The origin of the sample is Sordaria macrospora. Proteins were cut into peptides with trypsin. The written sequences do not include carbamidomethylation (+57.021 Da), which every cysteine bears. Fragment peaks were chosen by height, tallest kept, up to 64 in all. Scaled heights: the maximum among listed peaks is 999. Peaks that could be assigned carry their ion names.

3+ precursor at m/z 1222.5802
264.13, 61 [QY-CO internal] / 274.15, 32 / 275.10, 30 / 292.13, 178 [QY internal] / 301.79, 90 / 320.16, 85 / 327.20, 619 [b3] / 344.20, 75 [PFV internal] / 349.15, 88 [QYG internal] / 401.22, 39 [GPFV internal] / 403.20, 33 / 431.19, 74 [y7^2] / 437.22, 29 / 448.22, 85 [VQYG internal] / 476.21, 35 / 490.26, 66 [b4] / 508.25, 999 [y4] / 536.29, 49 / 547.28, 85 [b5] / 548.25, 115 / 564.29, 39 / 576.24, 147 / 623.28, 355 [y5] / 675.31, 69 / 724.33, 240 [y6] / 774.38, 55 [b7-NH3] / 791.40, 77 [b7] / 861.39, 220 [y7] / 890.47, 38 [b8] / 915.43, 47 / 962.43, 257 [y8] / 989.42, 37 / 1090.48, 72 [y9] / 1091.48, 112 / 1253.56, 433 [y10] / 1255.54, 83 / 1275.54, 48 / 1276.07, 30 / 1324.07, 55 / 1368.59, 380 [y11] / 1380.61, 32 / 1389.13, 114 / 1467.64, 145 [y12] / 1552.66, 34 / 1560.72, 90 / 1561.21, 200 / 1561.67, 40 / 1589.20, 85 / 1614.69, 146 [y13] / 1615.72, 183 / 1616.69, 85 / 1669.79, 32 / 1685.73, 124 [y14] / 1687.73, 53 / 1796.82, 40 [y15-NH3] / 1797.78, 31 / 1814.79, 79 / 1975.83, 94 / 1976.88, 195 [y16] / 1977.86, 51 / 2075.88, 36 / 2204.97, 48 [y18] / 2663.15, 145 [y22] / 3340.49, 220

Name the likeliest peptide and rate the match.
VVQYGPFVLNSQEEVYQAFVDYQTHTN(deam)GFER (prob. 99%)

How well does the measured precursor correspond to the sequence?
The calculated m/z equals 1222.5776; accordingly, the error equals +2.1 ppm.

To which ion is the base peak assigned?
m/z 508.25 is assigned as y4, that is, the last 4 residues (GFER), charge 1+.

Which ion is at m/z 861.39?
What appears at m/z 861.39 is y7, namely the last 7 residues (HTNGFER), charge 1+.

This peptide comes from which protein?
Pirin (SMACR_08247, A0A8S8ZRB2), residues 355 to 385.